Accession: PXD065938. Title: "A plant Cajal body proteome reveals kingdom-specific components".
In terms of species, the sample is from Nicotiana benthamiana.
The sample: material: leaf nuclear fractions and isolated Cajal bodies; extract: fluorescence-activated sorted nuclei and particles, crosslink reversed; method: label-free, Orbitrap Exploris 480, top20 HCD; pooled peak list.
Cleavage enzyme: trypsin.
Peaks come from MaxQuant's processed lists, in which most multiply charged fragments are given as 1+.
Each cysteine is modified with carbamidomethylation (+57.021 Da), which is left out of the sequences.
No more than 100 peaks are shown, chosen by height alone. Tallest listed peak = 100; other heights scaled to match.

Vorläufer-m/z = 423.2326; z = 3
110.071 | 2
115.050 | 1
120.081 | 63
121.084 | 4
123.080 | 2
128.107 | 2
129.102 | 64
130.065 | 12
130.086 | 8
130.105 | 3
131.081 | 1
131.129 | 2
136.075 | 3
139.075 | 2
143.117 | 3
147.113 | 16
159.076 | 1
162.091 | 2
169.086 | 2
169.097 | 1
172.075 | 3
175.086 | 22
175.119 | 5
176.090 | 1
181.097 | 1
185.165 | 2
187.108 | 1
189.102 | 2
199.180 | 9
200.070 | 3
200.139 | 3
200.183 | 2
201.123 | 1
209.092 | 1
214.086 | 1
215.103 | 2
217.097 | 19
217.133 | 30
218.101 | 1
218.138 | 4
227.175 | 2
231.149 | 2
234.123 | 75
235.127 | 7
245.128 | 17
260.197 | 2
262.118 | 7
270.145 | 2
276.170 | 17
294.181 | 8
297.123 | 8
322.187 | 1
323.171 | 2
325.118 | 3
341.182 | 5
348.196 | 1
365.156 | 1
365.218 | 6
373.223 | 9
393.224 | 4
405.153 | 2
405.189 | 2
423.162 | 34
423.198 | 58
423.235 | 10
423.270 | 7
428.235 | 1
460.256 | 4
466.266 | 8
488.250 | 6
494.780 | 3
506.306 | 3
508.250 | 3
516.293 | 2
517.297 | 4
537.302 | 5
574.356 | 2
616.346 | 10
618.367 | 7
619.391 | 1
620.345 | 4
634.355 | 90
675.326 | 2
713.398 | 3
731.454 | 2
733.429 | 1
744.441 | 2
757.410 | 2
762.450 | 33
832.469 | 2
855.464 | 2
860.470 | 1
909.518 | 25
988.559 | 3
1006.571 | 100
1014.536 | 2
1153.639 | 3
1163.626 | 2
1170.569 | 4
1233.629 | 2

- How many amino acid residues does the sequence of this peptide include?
  Length: 11 residues.

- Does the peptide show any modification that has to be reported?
  No modification to report.

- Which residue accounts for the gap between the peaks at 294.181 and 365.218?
  A difference of 71.037 is observed; it matches alanine (A), residue mass 71.037.

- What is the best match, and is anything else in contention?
  NFPFKPATAFK (prob. 99%)

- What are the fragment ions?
  imm F (120.081) | imm F M+1 (121.084) | y1-H2O (129.102) | y1-NH3 (130.086) | y1-H2O M+1 (130.105) | y1 (147.113) | int PA (169.097) | int FP-CO (217.133) | int FP-CO M+1 (218.138) | a2 (234.123) | a2 M+1 (235.127) | int FP (245.128) | b2 (262.118) | int PAT (270.145) | y2-H2O (276.170) | y2 (294.181) | int PATA (341.182) | y3 (365.218) | int PFK (373.223) | parent+++ (423.235) | y4 (466.266) | int PATAF (488.250) | y9-H2O++ (494.780) | y5 (537.302) | y6-H2O (616.346) | y6 (634.355) | y7-H2O (744.441) | y7 (762.450) | y8 (909.518) | y9-H2O (988.559) | y9 (1006.571) | y10 (1153.639)